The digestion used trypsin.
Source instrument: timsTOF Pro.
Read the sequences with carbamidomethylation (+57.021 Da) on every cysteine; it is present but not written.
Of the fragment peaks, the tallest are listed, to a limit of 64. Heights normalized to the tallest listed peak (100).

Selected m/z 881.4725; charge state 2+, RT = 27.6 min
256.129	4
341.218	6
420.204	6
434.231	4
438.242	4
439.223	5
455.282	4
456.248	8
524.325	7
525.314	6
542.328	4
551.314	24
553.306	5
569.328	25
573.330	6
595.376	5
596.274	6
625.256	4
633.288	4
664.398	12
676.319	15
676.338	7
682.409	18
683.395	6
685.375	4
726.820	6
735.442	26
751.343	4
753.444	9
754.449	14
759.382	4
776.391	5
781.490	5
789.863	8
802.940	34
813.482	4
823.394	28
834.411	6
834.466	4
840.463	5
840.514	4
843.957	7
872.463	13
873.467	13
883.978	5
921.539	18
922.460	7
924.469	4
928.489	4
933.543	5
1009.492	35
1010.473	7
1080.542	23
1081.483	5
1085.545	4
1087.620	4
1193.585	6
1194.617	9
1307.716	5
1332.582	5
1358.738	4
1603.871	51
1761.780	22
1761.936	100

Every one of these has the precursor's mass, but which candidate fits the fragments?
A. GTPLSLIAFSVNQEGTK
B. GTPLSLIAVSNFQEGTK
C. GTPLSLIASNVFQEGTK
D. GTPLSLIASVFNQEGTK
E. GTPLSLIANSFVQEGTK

Candidate D. Matched ions (b and y): 10 for A, 10 for B, 10 for C, 12 for D and 9 for E.

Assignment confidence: confident
Annotated peaks: 434.231 y4 | 676.319 y6 | 823.394 y7 | 922.460 y8 | 1009.492 y9 | 1080.542 y10 | 1603.871 y15 | 256.129 b3 | 456.248 b5 | 569.328 b6 | 682.409 b7 | 753.444 b8 | 843.957 y16-H2O^2+ | 438.242 b5-H2O | 551.314 b6-H2O | 664.398 b7-H2O | 735.442 b8-H2O | 921.539 b10-H2O | 872.463 precursor-H2O^2+ | 1761.936 precursor